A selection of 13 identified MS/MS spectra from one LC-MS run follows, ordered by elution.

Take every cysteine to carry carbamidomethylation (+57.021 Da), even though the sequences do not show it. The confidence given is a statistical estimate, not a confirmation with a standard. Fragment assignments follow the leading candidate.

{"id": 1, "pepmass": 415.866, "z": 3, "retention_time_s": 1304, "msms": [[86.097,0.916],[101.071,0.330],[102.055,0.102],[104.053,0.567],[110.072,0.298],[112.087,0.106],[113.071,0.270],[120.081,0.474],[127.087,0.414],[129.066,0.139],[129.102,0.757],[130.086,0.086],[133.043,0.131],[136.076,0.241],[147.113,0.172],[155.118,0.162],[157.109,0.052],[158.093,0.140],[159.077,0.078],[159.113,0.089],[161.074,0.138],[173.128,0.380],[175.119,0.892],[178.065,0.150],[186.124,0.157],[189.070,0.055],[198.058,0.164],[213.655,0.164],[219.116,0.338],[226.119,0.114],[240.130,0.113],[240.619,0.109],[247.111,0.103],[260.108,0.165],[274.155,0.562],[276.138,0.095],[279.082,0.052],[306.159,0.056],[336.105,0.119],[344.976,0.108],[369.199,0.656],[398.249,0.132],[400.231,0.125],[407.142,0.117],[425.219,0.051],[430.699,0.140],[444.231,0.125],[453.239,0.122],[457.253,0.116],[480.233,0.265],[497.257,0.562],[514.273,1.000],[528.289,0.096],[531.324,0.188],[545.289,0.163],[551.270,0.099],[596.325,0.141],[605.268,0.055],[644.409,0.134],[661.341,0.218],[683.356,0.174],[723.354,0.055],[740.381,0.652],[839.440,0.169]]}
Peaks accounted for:
175.119 y1
369.199 y3
497.257 y4
596.325 y5
683.356 y6
740.381 y7
839.440 y8
129.066 b2
260.108 b3
407.142 b4
157.109 y1-H2O
158.093 y1-NH3
480.233 y4-NH3
240.619 y4-NH3²⁺
723.354 y7-NH3
101.071 a2
336.105 int. GMM[Oxidation]
104.053 imm M
110.072 imm H
112.087 imm R-NH3
Proposed sequence: AGMM[Oxidation]VGSVQGHR
Confidence: 90%
Not ruled out: AGM[Oxidation]MVGSVQGHR (5%)
Monoisotopic mass: 1244.5754 Da
Matched intensity: 38%
Residues whose order the peaks leave open: A1-G2, G10-H11

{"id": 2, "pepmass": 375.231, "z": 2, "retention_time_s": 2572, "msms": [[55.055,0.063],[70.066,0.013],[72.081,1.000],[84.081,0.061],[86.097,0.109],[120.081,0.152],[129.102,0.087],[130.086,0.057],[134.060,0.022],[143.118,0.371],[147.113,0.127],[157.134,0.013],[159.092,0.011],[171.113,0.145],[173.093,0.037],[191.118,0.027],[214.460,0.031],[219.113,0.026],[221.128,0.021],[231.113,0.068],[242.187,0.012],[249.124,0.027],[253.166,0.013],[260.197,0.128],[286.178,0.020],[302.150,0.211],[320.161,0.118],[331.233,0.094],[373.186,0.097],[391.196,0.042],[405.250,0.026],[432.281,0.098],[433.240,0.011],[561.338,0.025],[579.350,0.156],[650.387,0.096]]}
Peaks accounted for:
147.113 y1
260.197 y2
331.233 y3
432.281 y4
579.350 y5
650.387 y6
171.113 b2
129.102 y1-H2O
130.086 y1-NH3
242.187 y2-H2O
561.338 y5-H2O
143.118 a2
173.093 int. TA
191.118 int. AF-CO
219.113 int. AF
221.128 int. FT-CO
231.113 int. FT-H2O
249.124 int. FT
286.178 int. TAL
302.150 int. AFT-H2O
320.161 int. AFT
391.196 int. AFTA
72.081 imm V
84.081 imm K-NH3
86.097 imm L/I
120.081 imm F
Proposed sequence: VAFTALK
Confidence: 99%
Monoisotopic mass: 748.4483 Da
Matched intensity: 92%
Residues whose order the peaks leave open: none

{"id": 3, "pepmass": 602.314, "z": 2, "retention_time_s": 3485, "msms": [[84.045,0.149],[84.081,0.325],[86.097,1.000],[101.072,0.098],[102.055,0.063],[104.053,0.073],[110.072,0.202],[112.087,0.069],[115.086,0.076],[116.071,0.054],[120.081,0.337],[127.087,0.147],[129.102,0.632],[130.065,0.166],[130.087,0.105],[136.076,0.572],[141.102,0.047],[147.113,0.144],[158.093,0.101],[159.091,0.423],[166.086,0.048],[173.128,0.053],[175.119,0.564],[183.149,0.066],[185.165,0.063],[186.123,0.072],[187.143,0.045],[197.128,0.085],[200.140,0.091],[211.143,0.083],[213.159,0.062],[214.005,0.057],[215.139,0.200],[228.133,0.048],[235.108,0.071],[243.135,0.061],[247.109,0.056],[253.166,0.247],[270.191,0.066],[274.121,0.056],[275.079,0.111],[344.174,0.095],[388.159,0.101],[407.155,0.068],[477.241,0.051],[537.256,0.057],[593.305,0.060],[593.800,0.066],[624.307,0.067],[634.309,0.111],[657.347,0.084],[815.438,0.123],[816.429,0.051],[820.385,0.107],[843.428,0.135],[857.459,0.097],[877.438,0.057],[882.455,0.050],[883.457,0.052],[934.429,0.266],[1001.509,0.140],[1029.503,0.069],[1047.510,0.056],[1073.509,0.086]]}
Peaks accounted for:
175.119 y1
634.309 y4
820.385 y5
934.429 y6
270.191 b2
657.347 b5
843.428 b6
1029.503 b7
158.093 y1-NH3
344.174 y2-NH3
1073.509 y7-NH3
537.256 y7-NH3²⁺
253.166 b2-NH3
1001.509 a7
593.305 precursor-H2O²⁺
593.800 precursor-NH3²⁺
388.159 int. NWS
86.097 imm L/I
112.087 imm R-NH3
159.091 imm W
Proposed sequence: LRNWSWWR
Confidence: 99%
Monoisotopic mass: 1202.6097 Da
Matched intensity: 43%
Residues whose order the peaks leave open: L1-R2

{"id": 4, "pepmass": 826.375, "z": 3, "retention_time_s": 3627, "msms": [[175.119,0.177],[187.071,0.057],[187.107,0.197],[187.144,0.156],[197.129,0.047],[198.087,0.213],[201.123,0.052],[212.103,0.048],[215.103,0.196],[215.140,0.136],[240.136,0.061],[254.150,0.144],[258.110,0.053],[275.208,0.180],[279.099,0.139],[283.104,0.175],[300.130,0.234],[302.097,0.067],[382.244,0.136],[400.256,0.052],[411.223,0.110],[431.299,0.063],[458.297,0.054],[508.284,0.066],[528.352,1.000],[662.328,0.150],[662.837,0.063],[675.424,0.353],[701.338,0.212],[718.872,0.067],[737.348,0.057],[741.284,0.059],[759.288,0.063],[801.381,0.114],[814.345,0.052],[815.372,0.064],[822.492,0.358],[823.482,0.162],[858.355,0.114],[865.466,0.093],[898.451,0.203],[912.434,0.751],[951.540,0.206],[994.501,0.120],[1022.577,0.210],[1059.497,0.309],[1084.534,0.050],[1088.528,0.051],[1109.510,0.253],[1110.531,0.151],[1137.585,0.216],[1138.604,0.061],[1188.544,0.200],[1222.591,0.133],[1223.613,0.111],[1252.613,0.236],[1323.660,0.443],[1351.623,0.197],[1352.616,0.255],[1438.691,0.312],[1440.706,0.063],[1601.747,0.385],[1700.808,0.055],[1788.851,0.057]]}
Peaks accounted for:
275.208 y2
431.299 y4
528.352 y5
675.424 y6
822.492 y7
951.540 y8
1022.577 y9
1137.585 y10
1252.613 y11
1323.660 y12
662.328 y12²⁺
1438.691 y13
1601.747 y14
801.381 y14²⁺
1700.808 y15
1059.497 y20²⁺
198.087 b3-H2O
759.288 b10-H2O
858.355 b11-H2O
187.071 int. DA
187.107 int. SV
254.150 int. PGV
279.099 int. YD
302.097 int. DAD
382.244 int. PGVK
Proposed sequence: GTGSGGSDASVYDADDAEFFPGVKK
Confidence: 99%
Monoisotopic mass: 2476.1030 Da
Matched intensity: 53%
Residues whose order the peaks leave open: G1-G5, G6-S10, G22-V23
Probably mixed in: NGQYEFPNPEWNR (2+), giving y1 175.119, b3 300.130, y5 701.338, y7 912.434, y9 1188.544

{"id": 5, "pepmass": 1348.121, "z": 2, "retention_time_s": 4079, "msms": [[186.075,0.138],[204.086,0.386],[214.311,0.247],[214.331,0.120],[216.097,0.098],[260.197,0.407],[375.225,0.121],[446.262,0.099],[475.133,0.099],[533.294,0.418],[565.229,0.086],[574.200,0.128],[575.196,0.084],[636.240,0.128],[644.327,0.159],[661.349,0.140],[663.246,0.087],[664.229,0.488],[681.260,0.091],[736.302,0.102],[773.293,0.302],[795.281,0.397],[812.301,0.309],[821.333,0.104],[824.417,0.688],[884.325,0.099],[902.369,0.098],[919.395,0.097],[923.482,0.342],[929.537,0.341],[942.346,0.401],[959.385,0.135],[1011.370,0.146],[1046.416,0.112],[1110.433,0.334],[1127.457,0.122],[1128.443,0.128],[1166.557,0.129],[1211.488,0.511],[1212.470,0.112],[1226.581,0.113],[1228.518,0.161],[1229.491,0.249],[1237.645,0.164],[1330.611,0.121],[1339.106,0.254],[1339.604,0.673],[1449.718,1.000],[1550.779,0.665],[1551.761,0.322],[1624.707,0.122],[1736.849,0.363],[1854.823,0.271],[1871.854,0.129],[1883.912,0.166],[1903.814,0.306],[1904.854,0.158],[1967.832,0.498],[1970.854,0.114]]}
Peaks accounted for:
260.197 y2
375.225 y3
446.262 y4
533.294 y5
661.349 y6
824.417 y7
923.482 y8
1237.645 y11
1449.718 y13
1550.779 y14
1736.849 y16
1883.912 y17
1226.581 y23²⁺
681.260 b7
812.301 b8
959.385 b9
1046.416 b10
1871.854 b18
644.327 y6-NH3
663.246 b7-H2O
664.229 b7-NH3
795.281 b8-NH3
942.346 b9-NH3
1127.457 b11-H2O
1128.443 b11-NH3
1228.518 b12-H2O
1229.491 b12-NH3
821.333 b16-H2O²⁺
1854.823 b18-NH3
216.097 a2
1339.106 precursor-H2O²⁺
1339.604 precursor-NH3²⁺
Proposed sequence: QDGGGEHMFSVTPDNSLVYQSADLK
Confidence: 99%
Monoisotopic mass: 2694.2232 Da
Matched intensity: 63%
Residues whose order the peaks leave open: Q1-D2, G3-H7, P13-D14, N15-L17, L24-K25

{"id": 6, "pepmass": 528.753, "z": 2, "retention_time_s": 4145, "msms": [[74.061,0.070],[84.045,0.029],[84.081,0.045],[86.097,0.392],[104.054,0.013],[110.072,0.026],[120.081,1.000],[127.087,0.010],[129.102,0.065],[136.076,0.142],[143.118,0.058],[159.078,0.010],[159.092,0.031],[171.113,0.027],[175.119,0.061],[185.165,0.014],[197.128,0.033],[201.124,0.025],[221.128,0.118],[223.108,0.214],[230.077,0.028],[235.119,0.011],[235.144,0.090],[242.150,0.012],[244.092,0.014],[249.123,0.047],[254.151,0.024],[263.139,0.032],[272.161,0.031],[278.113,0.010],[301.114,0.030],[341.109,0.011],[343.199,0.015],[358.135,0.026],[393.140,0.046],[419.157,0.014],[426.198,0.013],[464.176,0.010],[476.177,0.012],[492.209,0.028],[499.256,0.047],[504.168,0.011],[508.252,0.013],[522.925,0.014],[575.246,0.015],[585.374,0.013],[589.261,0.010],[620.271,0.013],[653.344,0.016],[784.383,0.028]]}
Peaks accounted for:
223.108 y2
263.139 b2
492.209 b4
620.271 b6
235.144 a2
143.118 int. GL-CO
171.113 int. GL
221.128 int. TF-CO
230.077 int. ND
242.150 int. AGL
244.092 int. DAG
249.123 int. TF
254.151 int. GLT-H2O
272.161 int. GLT
278.113 int. YN
301.114 int. NDA
343.199 int. AGLT
358.135 int. NDAG
393.140 int. YND
464.176 int. YNDA
74.061 imm T
86.097 imm L/I
120.081 imm F
136.076 imm Y
Proposed sequence: VYNDAGLTFG
Confidence: 90%
Monoisotopic mass: 1055.4924 Da
Matched intensity: 81%
Residues whose order the peaks leave open: V1-Y2, N3-D4, A5-G6, L7-T8, F9-G10

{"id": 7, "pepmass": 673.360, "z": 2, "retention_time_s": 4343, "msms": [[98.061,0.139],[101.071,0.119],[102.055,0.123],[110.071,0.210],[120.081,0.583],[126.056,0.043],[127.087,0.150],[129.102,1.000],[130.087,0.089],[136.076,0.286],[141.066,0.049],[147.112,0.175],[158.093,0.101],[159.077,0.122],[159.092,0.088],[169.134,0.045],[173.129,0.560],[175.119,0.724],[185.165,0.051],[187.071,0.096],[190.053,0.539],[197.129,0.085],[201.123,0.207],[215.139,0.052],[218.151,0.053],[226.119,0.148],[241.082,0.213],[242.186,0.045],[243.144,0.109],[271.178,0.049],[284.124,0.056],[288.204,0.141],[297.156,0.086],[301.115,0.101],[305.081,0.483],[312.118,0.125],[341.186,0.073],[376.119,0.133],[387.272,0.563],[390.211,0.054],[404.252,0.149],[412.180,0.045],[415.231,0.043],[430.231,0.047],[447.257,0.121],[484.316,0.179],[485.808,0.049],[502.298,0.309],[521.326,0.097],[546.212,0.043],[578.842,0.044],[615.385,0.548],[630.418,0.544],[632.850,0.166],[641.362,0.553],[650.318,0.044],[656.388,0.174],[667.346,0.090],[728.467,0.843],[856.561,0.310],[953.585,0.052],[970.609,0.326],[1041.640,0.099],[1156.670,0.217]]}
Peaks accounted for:
175.119 y1
288.204 y2
387.272 y3
502.298 y4
615.385 y5
728.467 y6
856.561 y7
970.609 y8
485.808 y8²⁺
1041.640 y9
521.326 y9²⁺
1156.670 y10
578.842 y10²⁺
190.053 b1
305.081 b2
376.119 b3
158.093 y1-NH3
271.178 y2-NH3
953.585 y8-NH3
241.082 b2-CH4SO
312.118 b3-CH4SO
301.115 b5-NH3²⁺
667.346 b6-CH4SO
641.362 precursor-CH4SO²⁺
159.077 int. DA-CO
187.071 int. DA
242.186 int. KL
243.144 int. NK
Proposed sequence: [Acetyl]-M[Oxidation]DANKLIDVLR
Confidence: 99%
Monoisotopic mass: 1344.7071 Da
Matched intensity: 54%
Residues whose order the peaks leave open: none

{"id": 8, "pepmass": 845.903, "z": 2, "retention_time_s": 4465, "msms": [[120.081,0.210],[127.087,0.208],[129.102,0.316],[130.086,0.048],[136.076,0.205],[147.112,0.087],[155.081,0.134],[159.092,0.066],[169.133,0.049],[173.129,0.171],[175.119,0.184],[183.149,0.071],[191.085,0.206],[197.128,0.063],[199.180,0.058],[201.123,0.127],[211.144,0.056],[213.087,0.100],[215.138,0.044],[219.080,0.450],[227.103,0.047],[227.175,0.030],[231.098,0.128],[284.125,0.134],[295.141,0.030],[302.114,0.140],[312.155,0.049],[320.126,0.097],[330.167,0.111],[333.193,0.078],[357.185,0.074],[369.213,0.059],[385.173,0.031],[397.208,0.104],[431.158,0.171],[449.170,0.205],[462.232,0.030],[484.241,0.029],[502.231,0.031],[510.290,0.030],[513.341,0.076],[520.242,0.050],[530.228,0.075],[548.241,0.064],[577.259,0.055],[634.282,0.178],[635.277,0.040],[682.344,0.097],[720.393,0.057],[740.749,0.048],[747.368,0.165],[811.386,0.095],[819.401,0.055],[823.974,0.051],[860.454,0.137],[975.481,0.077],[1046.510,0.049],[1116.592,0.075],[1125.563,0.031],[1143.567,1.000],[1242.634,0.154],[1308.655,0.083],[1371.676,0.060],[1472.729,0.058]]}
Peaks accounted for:
147.112 y1
333.193 y2
462.232 y3
577.259 y4
634.282 y5
747.368 y6
860.454 y7
975.481 y8
1046.510 y9
1143.567 y10
1242.634 y11
1371.676 y12
1472.729 y13
219.080 b2
320.126 b3
449.170 b4
548.241 b5
129.102 y1-H2O
130.086 y1-NH3
1125.563 y10-H2O
155.081 b2-CH4SO
302.114 b3-H2O
385.173 b4-CH4SO
431.158 b4-H2O
484.241 b5-CH4SO
530.228 b5-H2O
191.085 a2
520.242 a5
169.133 int. VP-CO
197.128 int. VP
199.180 int. IL-CO
213.087 int. TE-H2O
227.175 int. IL
231.098 int. TE
284.125 int. PAD
312.155 int. TEV-H2O
330.167 int. TEV
397.208 int. EVPA
510.290 int. PADIL
159.092 imm W
Proposed sequence: M[Oxidation]ATEVPADILGDEWK
Confidence: 99%
Monoisotopic mass: 1689.7920 Da
Matched intensity: 70%
Residues whose order the peaks leave open: M1-A2

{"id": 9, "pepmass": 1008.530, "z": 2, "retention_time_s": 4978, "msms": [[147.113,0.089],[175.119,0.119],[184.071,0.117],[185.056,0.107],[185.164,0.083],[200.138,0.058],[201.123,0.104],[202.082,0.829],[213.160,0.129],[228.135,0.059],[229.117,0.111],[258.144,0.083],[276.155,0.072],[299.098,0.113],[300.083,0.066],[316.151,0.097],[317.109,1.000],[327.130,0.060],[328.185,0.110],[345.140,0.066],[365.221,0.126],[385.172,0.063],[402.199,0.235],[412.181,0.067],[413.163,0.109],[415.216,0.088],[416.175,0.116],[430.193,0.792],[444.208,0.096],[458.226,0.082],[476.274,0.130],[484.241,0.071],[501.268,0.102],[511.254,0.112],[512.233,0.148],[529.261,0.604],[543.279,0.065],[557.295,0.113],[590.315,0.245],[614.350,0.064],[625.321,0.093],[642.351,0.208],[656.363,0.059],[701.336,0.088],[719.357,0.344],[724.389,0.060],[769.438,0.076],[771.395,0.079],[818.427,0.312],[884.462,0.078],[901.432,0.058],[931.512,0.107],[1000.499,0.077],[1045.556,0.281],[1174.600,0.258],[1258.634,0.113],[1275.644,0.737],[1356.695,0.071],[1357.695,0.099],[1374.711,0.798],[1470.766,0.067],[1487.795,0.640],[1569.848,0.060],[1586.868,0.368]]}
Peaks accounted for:
147.113 y1
276.155 y2
476.274 y4
590.315 y5
719.357 y6
818.427 y7
931.512 y8
1045.556 y9
1174.600 y10
1275.644 y11
1374.711 y12
1487.795 y13
1586.868 y14
202.082 b2
317.109 b3
430.193 b4
529.261 b5
642.351 b6
258.144 y2-H2O
1356.695 y12-H2O
1357.695 y12-NH3
1470.766 y13-NH3
1569.848 y14-NH3
184.071 b2-H2O
185.056 b2-NH3
299.098 b3-H2O
300.083 b3-NH3
412.181 b4-H2O
413.163 b4-NH3
511.254 b5-H2O
512.233 b5-NH3
625.321 b6-NH3
724.389 b7-NH3
402.199 a4
501.268 a5
614.350 a6
185.164 int. IV-CO
200.138 int. NI-CO
201.123 int. VT
213.160 int. IV
228.135 int. NI
229.117 int. DI
316.151 int. SDI
327.130 int. TEN-H2O
328.185 int. DIV
345.140 int. TEN
415.216 int. SDIV
444.208 int. VTEN
458.226 int. TENI
Proposed sequence: NSDIVIVTENIVENTVEK
Confidence: 99%
Monoisotopic mass: 2015.0423 Da
Matched intensity: 89%
Residues whose order the peaks leave open: N1-S2, T15-V16

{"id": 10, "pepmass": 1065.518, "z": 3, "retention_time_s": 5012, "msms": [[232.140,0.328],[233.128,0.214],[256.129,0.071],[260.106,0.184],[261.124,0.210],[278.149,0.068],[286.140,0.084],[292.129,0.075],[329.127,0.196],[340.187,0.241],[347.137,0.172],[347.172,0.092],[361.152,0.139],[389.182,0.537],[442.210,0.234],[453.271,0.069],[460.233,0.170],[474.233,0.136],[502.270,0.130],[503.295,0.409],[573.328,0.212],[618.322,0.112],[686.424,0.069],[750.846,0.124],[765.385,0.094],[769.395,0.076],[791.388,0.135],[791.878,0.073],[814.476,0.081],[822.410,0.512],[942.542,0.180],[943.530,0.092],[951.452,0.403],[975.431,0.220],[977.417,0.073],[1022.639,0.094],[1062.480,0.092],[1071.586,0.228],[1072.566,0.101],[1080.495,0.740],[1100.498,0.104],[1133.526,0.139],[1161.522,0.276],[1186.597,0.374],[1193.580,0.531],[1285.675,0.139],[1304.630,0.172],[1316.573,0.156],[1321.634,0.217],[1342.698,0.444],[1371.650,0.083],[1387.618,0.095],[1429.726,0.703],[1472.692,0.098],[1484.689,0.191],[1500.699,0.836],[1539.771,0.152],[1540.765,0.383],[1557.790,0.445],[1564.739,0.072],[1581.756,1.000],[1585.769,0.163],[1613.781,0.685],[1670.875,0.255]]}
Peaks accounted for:
503.295 y5
618.322 y6
765.385 y7
822.410 y8
951.452 y9
1080.495 y10
1193.580 y11
1321.634 y12
1484.689 y13
1581.756 y14
791.388 y14²⁺
975.431 b9
1161.522 b10
1371.650 b12
1500.699 b13
750.846 b13²⁺
1613.781 b14
1062.480 y10-H2O
1304.630 y12-NH3
1564.739 y14-NH3
1133.526 a10
1472.692 a13
233.128 int. PY-CO
261.124 int. PY
292.129 int. YQ
340.187 int. PLE
389.182 int. PYQ
453.271 int. PLEI
502.270 int. IPYQ
Proposed sequence: IASESDESRWPLEIPYQIEEGFDASGIR
Confidence: 99%
Monoisotopic mass: 3193.5204 Da
Matched intensity: 57%
Residues whose order the peaks leave open: I1-R9, P11-L12, A24-R28
Probably mixed in: VCSLIQSGVDEGAQLLLDGR (2+), giving y2 232.140, b2 260.106, b3 347.137, y6 686.424, y7 814.476, y9 942.542, y10 1071.586, y12 1285.675, y13 1342.698, y14 1429.726, y15 1557.790, y16 1670.875

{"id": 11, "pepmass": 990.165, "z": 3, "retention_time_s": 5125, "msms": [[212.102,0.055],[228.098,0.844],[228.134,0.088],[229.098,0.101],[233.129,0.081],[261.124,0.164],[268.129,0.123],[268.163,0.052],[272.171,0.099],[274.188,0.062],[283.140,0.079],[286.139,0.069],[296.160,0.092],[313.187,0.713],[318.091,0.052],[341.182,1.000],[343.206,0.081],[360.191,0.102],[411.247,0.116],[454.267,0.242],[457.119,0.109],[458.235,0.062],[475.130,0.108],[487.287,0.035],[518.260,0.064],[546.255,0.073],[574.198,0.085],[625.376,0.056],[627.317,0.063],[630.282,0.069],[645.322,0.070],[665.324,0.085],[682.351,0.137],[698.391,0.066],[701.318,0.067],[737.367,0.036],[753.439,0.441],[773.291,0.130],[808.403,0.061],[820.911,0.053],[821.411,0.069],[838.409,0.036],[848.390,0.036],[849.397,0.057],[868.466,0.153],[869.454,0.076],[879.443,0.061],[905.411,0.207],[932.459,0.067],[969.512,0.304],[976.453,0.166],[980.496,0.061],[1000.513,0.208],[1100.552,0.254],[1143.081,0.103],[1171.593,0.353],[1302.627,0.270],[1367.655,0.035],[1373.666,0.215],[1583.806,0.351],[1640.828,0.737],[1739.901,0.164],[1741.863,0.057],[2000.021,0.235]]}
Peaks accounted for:
274.188 y2
411.247 y3
625.376 y5
753.439 y7
868.466 y8
969.512 y9
228.098 b2
1000.513 b19²⁺
268.129 int. PST-H2O
286.139 int. PST
360.191 int. PYV
454.267 int. PISVG
546.255 int. PSTPY
645.322 int. PSTPYV
Proposed sequence: [Acetyl]-ANTVRNPSTPYVGPISVGM[Oxidation]TDGATIHVR
Confidence: 90%
Monoisotopic mass: 2967.4873 Da
Matched intensity: 28%
Residues whose order the peaks leave open: A1-N2, T3-M19, G22-A23, T24-I25, V27-R28

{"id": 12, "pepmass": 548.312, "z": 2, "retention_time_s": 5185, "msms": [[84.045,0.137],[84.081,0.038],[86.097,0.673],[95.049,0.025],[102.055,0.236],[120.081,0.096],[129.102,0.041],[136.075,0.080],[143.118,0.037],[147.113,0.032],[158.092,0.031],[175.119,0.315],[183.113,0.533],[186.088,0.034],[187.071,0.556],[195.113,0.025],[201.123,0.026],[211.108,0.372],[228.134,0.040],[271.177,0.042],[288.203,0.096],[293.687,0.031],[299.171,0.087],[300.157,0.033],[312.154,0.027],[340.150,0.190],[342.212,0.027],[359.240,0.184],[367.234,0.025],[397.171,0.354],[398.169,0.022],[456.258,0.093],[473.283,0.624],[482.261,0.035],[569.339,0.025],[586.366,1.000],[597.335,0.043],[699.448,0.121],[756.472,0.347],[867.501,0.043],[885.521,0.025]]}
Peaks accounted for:
175.119 y1
288.203 y2
359.240 y3
473.283 y4
586.366 y5
293.687 y5²⁺
699.448 y6
756.472 y7
885.521 y8
211.108 b2
340.150 b3
397.171 b4
158.092 y1-NH3
271.177 y2-NH3
342.212 y3-NH3
456.258 y4-NH3
569.339 y5-NH3
867.501 y8-H2O
84.045 a1
183.113 a2
312.154 a3
186.088 int. NA
187.071 int. EG
228.134 int. LN
299.171 int. LNA
300.157 int. EGL
86.097 imm L/I
102.055 imm E
Proposed sequence: [Gln->pyro-Glu]-QVEGLLNALR
Confidence: 99%
Monoisotopic mass: 1094.6084 Da
Matched intensity: 92%
Residues whose order the peaks leave open: Q1-V2

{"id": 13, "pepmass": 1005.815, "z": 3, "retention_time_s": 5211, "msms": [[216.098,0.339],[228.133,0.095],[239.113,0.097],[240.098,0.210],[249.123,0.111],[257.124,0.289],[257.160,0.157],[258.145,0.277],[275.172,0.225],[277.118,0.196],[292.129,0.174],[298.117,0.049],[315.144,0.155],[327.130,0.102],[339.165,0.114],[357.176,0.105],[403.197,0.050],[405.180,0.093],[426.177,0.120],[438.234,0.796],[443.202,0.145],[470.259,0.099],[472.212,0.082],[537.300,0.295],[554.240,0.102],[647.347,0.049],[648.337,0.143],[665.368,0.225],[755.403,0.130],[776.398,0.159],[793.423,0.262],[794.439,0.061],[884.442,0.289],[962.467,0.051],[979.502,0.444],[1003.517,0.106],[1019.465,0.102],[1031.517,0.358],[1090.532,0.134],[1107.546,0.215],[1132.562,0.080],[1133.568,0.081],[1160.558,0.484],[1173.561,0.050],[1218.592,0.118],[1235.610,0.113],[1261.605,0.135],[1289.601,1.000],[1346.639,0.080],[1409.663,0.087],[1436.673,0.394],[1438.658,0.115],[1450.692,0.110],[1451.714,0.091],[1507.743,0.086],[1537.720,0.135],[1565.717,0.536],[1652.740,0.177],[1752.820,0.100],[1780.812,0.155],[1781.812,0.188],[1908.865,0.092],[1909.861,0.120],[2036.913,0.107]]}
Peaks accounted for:
275.172 y2
438.234 y3
537.300 y4
665.368 y5
793.423 y6
979.502 y7
1107.546 y8
1235.610 y9
1450.692 y11
357.176 b3
470.259 b4
755.403 b6
884.442 b7
1031.517 b8
1160.558 b9
1289.601 b10
1436.673 b11
1565.717 b12
1652.740 b13
1780.812 b14
1908.865 b15
2036.913 b16
257.160 y2-H2O
258.145 y2-NH3
648.337 y5-NH3
776.398 y6-NH3
962.467 y7-NH3
1090.532 y8-NH3
1218.592 y9-NH3
1346.639 y10-NH3
339.165 b3-H2O
1003.517 a8
1132.562 a9
1261.605 a10
1537.720 a12
216.098 int. SQ
228.133 int. QV
249.123 int. EF-CO
257.124 int. QQ
277.118 int. EF
292.129 int. YQ
315.144 int. QW
443.202 int. QQW
472.212 int. SQQQ
1133.568 a9 M+1
1781.812 b14 M+1
1909.861 b15 M+1
Proposed sequence: [Acetyl]-VSQIEREFEEFESQQQWQQVYQK
Confidence: 90%
Monoisotopic mass: 3014.4046 Da
Matched intensity: 87%
Residues whose order the peaks leave open: V1-Q3, E5-R6, Q22-K23

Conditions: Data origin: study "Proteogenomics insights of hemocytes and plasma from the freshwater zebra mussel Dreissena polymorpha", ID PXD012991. The sample was taken from Dreissena polymorpha. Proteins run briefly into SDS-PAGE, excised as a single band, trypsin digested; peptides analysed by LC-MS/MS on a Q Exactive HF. The protease here was trypsin.